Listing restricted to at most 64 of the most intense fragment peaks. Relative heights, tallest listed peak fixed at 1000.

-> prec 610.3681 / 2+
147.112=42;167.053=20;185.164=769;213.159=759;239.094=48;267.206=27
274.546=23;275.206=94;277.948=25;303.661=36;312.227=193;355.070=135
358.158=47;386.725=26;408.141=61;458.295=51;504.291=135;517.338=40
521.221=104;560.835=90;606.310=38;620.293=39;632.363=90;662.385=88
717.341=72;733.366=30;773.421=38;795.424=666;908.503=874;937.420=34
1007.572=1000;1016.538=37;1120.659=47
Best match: VLVLYDEIKK (prob. 50%) or VLVLYDELKK (prob. 50%)
I/L variants: identical fragment masses.
What each peak is (top candidate): y8 at 1007.57; y7 at 908.50; a2 at 185.16; b2 at 213.16; y6 at 795.42; b3 at 312.23; y8++ at 504.29; int. LYDE at 521.22; y2 at 275.21; y9++ at 560.84; y5 at 632.36; int. YDE at 408.14; int. DEI at 358.16; y9 at 1120.66; y1 at 147.11; y4 at 517.34

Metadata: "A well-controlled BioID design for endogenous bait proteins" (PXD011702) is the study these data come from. This sample is of Homo sapiens origin. The study develops a BioID proximity-labelling design for endogenous p53 in which a T2A-BirA* module is knocked into the TP53 locus and a base editor converts T2A cleavage into a p53-BirA* fusion, giving isogenic control and bait populations. Endogenous-design samples are compared with forced overexpression of p53-BirA* and parental controls by label-free quantification after doxorubicin treatment, in biological triplicate. Sample details: strain: HCT116; material: cells; treatment: doxorubicin and biotin; dose: doxorubicin 1 µM; biotin 50 µM; time: 24 h; medium: McCoy's 5A with dialyzed FBS; extract: streptavidin enrichment of biotinylated proteins. Digestion of the proteins employed trypsin. Spectra were acquired on Q Exactive. Processing: isotope clusters collapsed and converted to charge 1; other peaks left as measured.